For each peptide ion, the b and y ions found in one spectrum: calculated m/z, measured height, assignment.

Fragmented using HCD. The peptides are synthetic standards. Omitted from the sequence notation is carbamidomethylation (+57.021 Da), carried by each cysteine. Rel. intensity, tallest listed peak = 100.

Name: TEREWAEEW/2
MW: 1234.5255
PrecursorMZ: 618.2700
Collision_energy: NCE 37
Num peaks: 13
205.097 77 y1
231.098 14 b2
334.140 3 y2
351.664 2 b5++
387.199 21 b3
463.182 1 y3
516.241 25 b4
702.321 30 b5
773.358 58 b6
902.400 100 b7
1005.442 4 y7
1031.443 46 b8
1134.485 1 y8

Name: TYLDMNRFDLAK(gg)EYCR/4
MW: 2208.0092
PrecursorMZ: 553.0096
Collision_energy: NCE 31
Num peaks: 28
175.119 13 y1
265.118 54 b2
335.150 17 y2
435.200 32 y5++
447.711 1 b7++
470.719 19 y6++
493.229 2 b4
498.213 62 y3
527.261 10 y7++
572.936 4 y12+++
578.758 3 b9++
611.279 46 y13+++
627.255 98 y4
635.300 2 b10++
648.973 34 y14+++
703.328 4 y15+++
736.359 4 y10++
793.381 22 y11++
858.901 55 y12++
869.393 33 y5
894.414 5 b7
916.414 100 y13++
940.431 16 y6
972.956 11 y14++
1053.515 3 y7
1054.488 2 y15++
1156.509 3 b9
1168.542 2 y8

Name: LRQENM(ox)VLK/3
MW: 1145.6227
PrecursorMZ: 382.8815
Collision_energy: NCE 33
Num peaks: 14
147.113 100 y1
260.197 55 y2
270.192 37 b2
321.172 7 b5++
359.265 17 y3
394.690 3 b6++
398.251 22 b3
506.301 10 y4
517.277 3 y8++
527.294 44 b4
620.344 4 y5
641.337 42 b5
788.372 8 b6
887.440 4 b7

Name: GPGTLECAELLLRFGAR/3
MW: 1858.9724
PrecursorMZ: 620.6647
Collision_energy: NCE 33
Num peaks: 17
155.081 29 b2
175.119 10 y1
212.103 17 b3
303.178 2 y3
313.151 11 b4
360.219 1 y6++
416.761 2 y7++
426.235 3 b5
450.246 5 y4
473.303 15 y8++
537.825 6 y9++
573.343 15 y10++
653.358 61 y11++
717.880 100 y12++
774.422 88 y13++
824.946 32 y14++
853.456 93 y15++

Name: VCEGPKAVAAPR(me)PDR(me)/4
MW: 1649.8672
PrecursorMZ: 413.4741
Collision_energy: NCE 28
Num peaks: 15
189.135 6 y1
260.106 2 b2
370.214 2 y6++
401.214 3 y3
402.575 4 y11+++
405.733 9 y7++
421.582 20 y12+++
455.267 10 y8++
464.597 11 y13+++
490.785 21 y9++
517.940 100 y14+++
554.833 5 y10++
603.359 8 y11++
631.870 17 y12++
696.391 2 y13++

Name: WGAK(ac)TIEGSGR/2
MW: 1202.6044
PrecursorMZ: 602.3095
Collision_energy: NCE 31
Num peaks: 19
175.119 3 y1
232.140 5 y2
244.108 26 b2
315.145 16 b3
319.172 4 y3
376.194 43 y4
445.241 7 y8++
480.759 3 y9++
485.251 11 b4
505.237 44 y5
509.270 1 y10++
586.298 2 b5
618.321 50 y6
699.382 1 b6
719.368 100 y7
828.425 1 b7
889.474 42 y8
960.511 30 y9
1017.532 76 y10

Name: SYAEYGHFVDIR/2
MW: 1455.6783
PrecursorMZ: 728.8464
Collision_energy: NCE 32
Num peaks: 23
175.119 11 y1
251.103 27 b2
288.203 100 y2
322.140 16 b3
393.716 5 y6++
403.230 5 y3
422.227 3 y7++
451.182 7 b4
502.298 5 y4
503.759 6 y8++
568.280 3 y9++
603.799 10 y10++
649.367 14 y5
685.330 3 y11++
786.426 11 y6
808.326 5 b7
843.447 29 y7
955.394 4 b8
1006.510 21 y8
1054.463 2 b9
1135.553 11 y9
1169.490 15 b10
1206.590 14 y10

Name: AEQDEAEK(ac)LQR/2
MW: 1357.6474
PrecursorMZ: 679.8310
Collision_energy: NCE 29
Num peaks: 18
175.119 28 y1
201.087 49 b2
303.178 39 y2
329.146 17 b3
393.727 3 y6++
416.262 41 y3
444.173 16 b4
573.215 12 b5
579.791 18 y9++
586.367 51 y4
644.252 2 b6
715.410 65 y5
773.295 4 b7
786.447 90 y6
915.489 50 y7
943.400 5 b8
1030.516 100 y8
1158.575 33 y9

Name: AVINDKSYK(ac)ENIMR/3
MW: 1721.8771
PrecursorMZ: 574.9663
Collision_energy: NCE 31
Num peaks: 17
171.113 34 b2
175.119 15 y1
284.197 14 b3
306.159 8 y2
419.243 2 y3
533.286 18 y4
605.816 28 y9++
662.329 28 y5
663.330 28 y10++
720.351 80 y11++
728.394 2 b7
776.893 100 y12++
832.435 22 y6
891.457 3 b8
995.498 25 y7
1082.530 63 y8
1325.652 4 y10

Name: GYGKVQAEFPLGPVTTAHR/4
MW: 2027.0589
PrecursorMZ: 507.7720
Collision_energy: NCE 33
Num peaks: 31
136.074 69 imm(Y)
175.119 21 y1
221.092 8 b2
242.635 4 y4++
293.159 7 y5++
312.178 9 y2
350.201 16 y10+++
352.690 3 b7++
383.215 18 y3
391.219 34 y7++
406.208 6 b4
419.730 43 y8++
476.272 15 y9++
484.263 36 y4
505.277 7 b5
524.799 72 y10++
584.325 5 y16+++
585.310 91 y5
598.333 18 y11++
603.332 8 y17+++
624.325 4 b12++
633.336 10 b6
684.379 26 y6
704.373 20 b7
762.402 4 y14++
781.432 52 y7
833.415 37 b8
838.453 100 y8
951.537 28 y9
980.484 12 b9
1048.590 5 y10